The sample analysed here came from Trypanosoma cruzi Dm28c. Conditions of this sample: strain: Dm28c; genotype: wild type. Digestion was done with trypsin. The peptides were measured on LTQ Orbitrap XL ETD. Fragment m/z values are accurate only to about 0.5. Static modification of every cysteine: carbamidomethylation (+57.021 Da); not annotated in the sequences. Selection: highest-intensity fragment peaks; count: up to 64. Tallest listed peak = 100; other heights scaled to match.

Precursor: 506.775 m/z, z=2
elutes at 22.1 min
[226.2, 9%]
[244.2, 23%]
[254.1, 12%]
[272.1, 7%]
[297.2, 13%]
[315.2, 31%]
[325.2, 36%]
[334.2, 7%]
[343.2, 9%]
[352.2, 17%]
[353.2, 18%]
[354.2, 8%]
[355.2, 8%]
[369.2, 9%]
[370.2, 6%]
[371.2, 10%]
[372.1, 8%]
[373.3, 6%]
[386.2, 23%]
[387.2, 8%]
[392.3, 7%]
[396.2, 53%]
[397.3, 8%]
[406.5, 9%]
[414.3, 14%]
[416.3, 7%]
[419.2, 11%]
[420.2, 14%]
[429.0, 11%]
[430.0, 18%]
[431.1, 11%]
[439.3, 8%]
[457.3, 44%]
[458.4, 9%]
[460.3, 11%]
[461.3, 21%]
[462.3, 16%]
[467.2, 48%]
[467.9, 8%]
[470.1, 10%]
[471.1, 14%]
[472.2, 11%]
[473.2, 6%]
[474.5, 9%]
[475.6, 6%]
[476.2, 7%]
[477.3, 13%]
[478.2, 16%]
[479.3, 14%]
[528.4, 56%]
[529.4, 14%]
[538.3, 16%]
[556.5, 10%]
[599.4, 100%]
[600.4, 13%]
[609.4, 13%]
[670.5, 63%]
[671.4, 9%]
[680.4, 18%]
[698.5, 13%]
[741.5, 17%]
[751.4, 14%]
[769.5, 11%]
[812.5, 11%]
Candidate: EAAAAAAAAAPK [0.99]
Molecular formula: C43H73N13O15
Calculated mass: 1011.5349 Da
Matched intensity: 66%
Cleavages seen: 9 of 11
Source protein: Putative I/6 autoantigen (TCDM_09935, V5D4J9)
Location: 35-46
Taxon: Trypanosoma cruzi
Measured neutral mass: 1011.535 Da
Order taken from the database: E1-A2, P11-K12
Ions assigned: 315.2 is y3 | 386.2 is y4 | 457.3 is y5 | 528.4 is y6 | 599.4 is y7 | 670.5 is y8 | 741.5 is y9 | 812.5 is y10 | 272.1 is b3 | 343.2 is b4 | 414.3 is b5 | 769.5 is b10 | 226.2 is y2-H2O | 297.2 is y3-H2O | 369.2 is y4-NH3 | 439.3 is y5-H2O | 254.1 is b3-H2O | 325.2 is b4-H2O | 396.2 is b5-H2O | 467.2 is b6-H2O | 538.3 is b7-H2O | 609.4 is b8-H2O | 680.4 is b9-H2O | 751.4 is b10-H2O | 244.2 is y2 or a3 | 387.2 is y4 isotope | 397.3 is b5-H2O isotope | 458.4 is y5 isotope | 529.4 is y6 isotope | 600.4 is y7 isotope | 671.4 is y8 isotope